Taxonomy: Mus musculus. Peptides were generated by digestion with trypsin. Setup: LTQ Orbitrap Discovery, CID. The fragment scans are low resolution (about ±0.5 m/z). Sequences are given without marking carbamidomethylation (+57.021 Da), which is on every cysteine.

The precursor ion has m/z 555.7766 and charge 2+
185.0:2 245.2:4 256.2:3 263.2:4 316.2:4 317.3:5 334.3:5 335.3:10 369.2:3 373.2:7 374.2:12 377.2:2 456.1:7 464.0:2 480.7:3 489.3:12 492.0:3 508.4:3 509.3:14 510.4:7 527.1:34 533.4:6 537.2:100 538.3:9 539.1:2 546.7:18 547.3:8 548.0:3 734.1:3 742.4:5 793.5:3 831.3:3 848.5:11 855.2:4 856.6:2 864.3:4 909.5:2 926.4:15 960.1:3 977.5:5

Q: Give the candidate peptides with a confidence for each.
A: ALAIDHLNED
Confidence: 99%

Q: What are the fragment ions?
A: 256.2 [b3]; 263.2 [y2]; 369.2 [b4]; 377.2 [y3]; 489.3 [b9²⁺]; 546.7 [prec-H2O²⁺]; 742.4 [y6]; 848.5 [b8]; 909.5 [y8-NH3]; 926.4 [y8]; 977.5 [b9]

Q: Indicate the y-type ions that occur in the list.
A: y2, y3, y6 and y8.